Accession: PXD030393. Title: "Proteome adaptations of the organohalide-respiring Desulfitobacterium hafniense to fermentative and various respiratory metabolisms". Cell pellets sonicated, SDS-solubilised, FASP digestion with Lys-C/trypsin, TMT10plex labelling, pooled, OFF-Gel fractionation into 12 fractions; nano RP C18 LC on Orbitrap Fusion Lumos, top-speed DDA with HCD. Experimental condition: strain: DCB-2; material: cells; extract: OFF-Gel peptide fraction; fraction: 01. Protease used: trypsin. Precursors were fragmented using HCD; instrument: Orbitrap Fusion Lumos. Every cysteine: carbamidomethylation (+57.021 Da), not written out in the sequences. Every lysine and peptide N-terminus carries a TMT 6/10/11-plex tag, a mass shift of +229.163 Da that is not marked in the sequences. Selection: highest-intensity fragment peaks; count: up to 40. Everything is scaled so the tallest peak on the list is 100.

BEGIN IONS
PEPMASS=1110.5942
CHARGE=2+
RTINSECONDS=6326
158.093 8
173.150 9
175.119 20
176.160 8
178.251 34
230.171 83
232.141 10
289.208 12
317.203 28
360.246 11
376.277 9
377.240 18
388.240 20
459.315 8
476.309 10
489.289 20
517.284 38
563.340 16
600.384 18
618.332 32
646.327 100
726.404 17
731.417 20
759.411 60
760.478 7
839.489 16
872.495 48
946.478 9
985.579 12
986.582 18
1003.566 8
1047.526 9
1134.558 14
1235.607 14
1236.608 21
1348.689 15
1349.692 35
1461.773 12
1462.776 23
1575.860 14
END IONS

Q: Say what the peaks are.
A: y1 +R 175.119, y2 +G 232.141, y6 600.384, y9 +GCE 946.478, y10 +T 1047.526, y11 +S 1134.558, y12 +T 1235.607, y13 +L 1348.689, y14 +I 1461.773, b1 +S 317.203, b2 +A 388.240, b3 +E 517.284, b4 +E 646.327, b5 +I 759.411, b6 +I 872.495, b7 +L 985.579, y1-NH3 158.093, a1 289.208, a2 360.246, a3 489.289, a4 618.332, a5 731.417, tag ion 230.171

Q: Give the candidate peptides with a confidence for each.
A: SAEEIILTSTGCEVLGVGR
ID confidence: 0.99

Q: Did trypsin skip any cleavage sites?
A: There are none.

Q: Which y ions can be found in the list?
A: y1, y2, y6, y9, y10, y11, y12, y13 and y14.